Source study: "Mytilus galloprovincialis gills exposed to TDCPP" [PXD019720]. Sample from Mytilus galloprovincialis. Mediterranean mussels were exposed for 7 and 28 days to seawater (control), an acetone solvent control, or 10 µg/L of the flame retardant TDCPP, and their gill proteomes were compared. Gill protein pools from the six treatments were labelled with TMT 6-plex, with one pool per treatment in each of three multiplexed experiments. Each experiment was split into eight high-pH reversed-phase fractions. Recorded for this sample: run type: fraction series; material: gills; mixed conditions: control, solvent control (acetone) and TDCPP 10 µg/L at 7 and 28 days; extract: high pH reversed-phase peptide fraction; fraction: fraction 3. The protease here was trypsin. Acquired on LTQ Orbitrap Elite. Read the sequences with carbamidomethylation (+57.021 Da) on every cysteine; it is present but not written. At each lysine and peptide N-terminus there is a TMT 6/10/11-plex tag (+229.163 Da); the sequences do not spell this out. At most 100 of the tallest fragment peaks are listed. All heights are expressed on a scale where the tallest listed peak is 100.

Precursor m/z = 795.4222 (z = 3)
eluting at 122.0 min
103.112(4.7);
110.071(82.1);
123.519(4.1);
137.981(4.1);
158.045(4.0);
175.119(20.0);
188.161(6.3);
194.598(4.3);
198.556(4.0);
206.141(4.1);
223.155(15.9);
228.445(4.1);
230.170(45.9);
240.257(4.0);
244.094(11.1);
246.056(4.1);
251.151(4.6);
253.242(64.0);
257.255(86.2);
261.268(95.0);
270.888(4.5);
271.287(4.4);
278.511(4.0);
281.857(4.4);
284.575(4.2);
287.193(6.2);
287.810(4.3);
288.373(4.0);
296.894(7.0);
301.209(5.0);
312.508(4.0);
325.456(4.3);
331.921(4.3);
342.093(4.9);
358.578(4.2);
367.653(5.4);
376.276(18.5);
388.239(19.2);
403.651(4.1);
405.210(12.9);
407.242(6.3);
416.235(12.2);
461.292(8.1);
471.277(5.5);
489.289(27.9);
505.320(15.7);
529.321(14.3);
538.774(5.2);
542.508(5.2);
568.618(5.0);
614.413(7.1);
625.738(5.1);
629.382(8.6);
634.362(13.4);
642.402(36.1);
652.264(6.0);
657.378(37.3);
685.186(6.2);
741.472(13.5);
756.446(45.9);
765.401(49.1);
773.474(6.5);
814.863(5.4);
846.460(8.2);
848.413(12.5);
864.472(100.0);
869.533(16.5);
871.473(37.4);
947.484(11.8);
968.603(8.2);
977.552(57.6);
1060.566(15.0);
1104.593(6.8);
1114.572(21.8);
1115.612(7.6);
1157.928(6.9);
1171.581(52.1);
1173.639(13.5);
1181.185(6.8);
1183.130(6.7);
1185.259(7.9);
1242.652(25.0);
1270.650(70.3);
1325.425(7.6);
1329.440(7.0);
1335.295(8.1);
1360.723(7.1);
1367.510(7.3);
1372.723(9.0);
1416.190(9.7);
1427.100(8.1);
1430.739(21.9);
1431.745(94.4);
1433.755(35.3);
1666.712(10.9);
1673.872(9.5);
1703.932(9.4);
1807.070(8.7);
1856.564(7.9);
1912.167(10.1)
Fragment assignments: {"imm(H)": 110.071, "whole tag": 230.170, "b1": 301.209, "y1": 376.276, "b2": 388.239, "int GVHI": 407.242, "a3": 461.292, "b3-H2O": 471.277, "b3": 489.289, "y2": 505.320, "a5": 629.382, "y3": 634.362, "b5": 657.378, "b6": 756.446, "y4": 765.401, "y5-H2O": 846.460, "y5": 864.472, "b7": 871.473, "y6": 977.552, "b10": 1171.581, "a11": 1242.652, "b11": 1270.650}
Proposed peptides:
#1 ASTPAVDQDGVHIVMEEK, probability 99%
Elemental formula: C97[13C]8H172N24[15N]2O34S | Monoisotopic mass: 2383.2459 Da | Mass error: -0.5 ppm | Source protein: Coatomer subunit delta (MGAL_10B042941, A0A8B6E248) | Position in protein: 284-301 | Taxon: Mytilus galloprovincialis | Neutral mass: 2383.245 Da | Order not shown by the fragments: P4-A5, Q8-G10